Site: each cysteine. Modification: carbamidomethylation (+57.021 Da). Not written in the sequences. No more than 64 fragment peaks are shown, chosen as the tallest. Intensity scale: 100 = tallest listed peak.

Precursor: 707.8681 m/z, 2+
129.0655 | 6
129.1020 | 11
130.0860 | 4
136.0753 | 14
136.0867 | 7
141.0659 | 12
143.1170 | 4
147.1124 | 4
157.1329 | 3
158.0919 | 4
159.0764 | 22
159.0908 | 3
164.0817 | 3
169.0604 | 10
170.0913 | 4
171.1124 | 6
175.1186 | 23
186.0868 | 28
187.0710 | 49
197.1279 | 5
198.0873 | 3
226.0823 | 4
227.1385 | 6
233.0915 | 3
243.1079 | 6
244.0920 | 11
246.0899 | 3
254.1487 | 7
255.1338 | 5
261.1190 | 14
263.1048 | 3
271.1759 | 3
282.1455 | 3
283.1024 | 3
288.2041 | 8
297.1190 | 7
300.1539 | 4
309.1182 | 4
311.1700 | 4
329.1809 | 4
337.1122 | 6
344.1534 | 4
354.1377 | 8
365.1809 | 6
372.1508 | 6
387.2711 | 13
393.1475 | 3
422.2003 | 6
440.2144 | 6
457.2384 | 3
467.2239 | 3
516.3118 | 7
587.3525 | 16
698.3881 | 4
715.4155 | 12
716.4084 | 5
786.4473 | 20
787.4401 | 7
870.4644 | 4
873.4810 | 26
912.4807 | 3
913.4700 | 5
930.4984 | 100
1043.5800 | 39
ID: GEGQLGSAQAEVIR (prob. 0.99)
Formula: C58H99N19O22; Precursor error: +0.3 ppm; Matched intensity: 71%; Backbone bonds with an ion: 12 of 13; Protein: Membrane protein (PMI2647, B4EY15); Protein positions: 559-572
Peak identities:
* 930.50 = y9
* 187.07 = b2
* 1043.58 = y10
* 186.09 = internal GQ
* 873.48 = y8
* 175.12 = y1
* 159.08 = a2
* 786.45 = y7
* 587.35 = y5
* 387.27 = y3
* 715.42 = y6
* 244.09 = b3
* 169.06 = b2-H2O
* 288.20 = y2
* 354.14 = b4-H2O
* 516.31 = y4
* 372.15 = b4
* 171.11 = internal LG
* 913.47 = y9-NH3
* 158.09 = y1-NH3
* 329.18 = internal LGSA
* 300.15 = internal AEV
* 226.08 = b3-H2O
* 698.39 = y6-NH3
* 344.15 = a4
* 143.12 = internal LG-CO
* 457.24 = y9-NH3(2+)
* 282.15 = internal AEV-H2O
* 912.48 = y9-H2O
* 271.18 = y2-NH3
* 467.22 = b5-H2O

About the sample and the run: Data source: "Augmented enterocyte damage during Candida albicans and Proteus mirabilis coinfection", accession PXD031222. Species listed for the study: Candida albicans and Proteus mirabilis HI4320. The sample: strain: HI4320; medium: KBM cell culture medium; treatment: none (unconditioned medium); time: 5 h. Digestion protease: trypsin. The instrument in this experiment was Q Exactive HF.